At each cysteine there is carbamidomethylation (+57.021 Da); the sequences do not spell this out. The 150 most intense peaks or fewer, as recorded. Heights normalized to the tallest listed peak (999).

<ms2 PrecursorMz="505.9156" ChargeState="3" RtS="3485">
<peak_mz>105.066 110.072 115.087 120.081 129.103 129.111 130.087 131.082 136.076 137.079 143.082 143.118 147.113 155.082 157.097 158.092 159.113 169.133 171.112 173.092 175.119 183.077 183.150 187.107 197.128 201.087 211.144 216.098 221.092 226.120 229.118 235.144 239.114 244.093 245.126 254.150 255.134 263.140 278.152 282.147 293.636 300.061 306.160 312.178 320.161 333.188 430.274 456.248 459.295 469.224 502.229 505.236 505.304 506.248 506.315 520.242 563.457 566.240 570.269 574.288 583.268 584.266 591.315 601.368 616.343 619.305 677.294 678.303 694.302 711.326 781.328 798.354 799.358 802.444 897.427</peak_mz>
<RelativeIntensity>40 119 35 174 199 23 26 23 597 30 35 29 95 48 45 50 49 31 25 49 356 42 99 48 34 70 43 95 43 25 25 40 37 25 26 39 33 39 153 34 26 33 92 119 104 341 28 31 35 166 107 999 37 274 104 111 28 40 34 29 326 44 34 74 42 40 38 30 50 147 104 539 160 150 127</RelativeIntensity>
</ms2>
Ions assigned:
129.103  internal GV-CO
136.076  immonium Y
137.079  immonium Y 13C
143.118  internal AV-CO
157.097  internal GV
158.092  y1-NH3
159.113  internal VS-CO
171.112  internal AV
173.092  a2
175.119  y1
183.077  b2-H2O
187.107  internal VS
201.087  b2
216.098  internal SQ
221.092  internal YG
235.144  internal VY-CO
263.140  internal VY
282.147  b3-H2O
306.160  y2
320.161  internal VYG
469.224  y3
502.229  b5-H2O
520.242  b5
566.240  y4-NH3
583.268  y4
584.266  y4 13C
591.315  a6
619.305  b6
694.302  y5-NH3
711.326  y5
781.328  y6-NH3
798.354  y6
799.358  y6 13C
897.427  y7
Rank 1: EAVYGVVSQNYMR, almost certain
Mass error: +4.1 ppm; Explained intensity: 53%; Bond coverage: 9 of 12; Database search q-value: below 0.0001; Source protein: 5'-Nucleotidase domain protein (Pden_2882, A1B622); Order not fixed by the main ion series: E1-A2, V3-G5

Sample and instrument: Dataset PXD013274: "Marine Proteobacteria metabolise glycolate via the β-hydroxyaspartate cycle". The biological material was derived from Paracoccus denitrificans PD1222. Enzyme used for proteolysis: trypsin. Spectra from Q Exactive.